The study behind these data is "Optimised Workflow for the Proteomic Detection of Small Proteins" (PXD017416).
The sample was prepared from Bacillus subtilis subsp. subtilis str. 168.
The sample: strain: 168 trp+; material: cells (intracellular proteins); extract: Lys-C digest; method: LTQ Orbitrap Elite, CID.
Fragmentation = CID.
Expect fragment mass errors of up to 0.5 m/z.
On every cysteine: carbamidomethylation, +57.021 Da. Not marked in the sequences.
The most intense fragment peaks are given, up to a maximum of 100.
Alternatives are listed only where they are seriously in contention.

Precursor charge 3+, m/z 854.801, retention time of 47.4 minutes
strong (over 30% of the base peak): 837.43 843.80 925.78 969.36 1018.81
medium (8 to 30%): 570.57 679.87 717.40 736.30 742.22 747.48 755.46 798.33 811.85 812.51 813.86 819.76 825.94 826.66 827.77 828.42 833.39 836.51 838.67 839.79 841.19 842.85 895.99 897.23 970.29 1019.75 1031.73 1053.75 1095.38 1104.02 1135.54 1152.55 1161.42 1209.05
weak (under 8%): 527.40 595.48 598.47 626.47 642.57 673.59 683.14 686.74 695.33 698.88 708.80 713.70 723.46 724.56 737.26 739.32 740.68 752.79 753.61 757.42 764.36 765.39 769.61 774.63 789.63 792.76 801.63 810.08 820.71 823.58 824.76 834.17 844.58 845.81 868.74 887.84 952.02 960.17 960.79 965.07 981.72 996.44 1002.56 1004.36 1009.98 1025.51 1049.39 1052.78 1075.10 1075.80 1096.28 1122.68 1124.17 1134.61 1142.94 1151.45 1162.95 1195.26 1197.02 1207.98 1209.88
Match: GLADGLVSGAAHSTADTVRPALQ[+0.9840]IIK (fair, 80%)
Neutral mass: 2561.381 Da
Explained peaks:
  570.57 y10(2+)
  825.94 y15(2+)
  897.23 y17(2+)
  925.78 y18(2+)
  969.36 y19(2+)
  1018.81 y20(2+)
  717.40 y21(3+)
  1104.02 y22(2+)
  736.30 y22(3+)
  1161.42 y23(2+)
  798.33 y24(3+)
  527.40 b6
  812.51 b18(2+)
  1209.05 b25(2+)